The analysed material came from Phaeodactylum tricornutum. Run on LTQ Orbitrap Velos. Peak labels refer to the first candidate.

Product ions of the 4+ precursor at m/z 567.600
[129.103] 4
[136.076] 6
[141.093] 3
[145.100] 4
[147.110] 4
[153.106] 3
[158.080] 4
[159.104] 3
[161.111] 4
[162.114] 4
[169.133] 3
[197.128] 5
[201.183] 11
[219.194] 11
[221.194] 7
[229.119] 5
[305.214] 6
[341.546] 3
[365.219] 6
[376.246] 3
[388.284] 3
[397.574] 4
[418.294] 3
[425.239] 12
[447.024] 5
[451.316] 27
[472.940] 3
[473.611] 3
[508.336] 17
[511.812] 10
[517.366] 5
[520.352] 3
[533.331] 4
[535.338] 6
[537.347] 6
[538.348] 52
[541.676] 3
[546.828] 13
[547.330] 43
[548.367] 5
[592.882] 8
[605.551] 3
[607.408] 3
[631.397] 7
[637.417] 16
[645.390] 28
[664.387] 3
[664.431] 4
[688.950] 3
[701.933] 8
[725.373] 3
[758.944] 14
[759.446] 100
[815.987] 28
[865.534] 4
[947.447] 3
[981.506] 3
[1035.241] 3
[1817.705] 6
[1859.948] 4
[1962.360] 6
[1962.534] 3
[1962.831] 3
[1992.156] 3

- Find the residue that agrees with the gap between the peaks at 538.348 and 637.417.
  Gap 99.069: valine (V), residue mass 99.068.

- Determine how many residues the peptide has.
  Peptide length = 14 residues.

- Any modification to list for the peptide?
  Yep: an iTRAQ 8-plex tag on the N-terminus, an iTRAQ 8-plex tag on K5 and an iTRAQ 8-plex tag on K14.

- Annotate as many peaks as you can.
  451.316 y1 +K(itraq8) | 538.348 y2 +S | 637.417 y3 +V | 865.534 y5 +DL | 511.812 b5²⁺ | 547.330 b6²⁺ +A | 645.390 b8²⁺ +PV | 701.933 b9²⁺ +I | 759.446 b10²⁺ +D | 815.987 b11²⁺ +L | 169.133 internal PV-CO | 197.128 internal PV | 229.119 internal ID | 425.239 internal PVID | 305.214 intact tag

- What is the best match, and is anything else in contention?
  (itraq8)-NGGGK(itraq8)APVIDLVSK(itraq8) - 99%

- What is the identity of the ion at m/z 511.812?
  m/z 511.812 is identified as b5²⁺, representing the first 5 residues (NGGGK), charge 2+.

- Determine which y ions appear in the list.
  y1, y2, y3 and y5.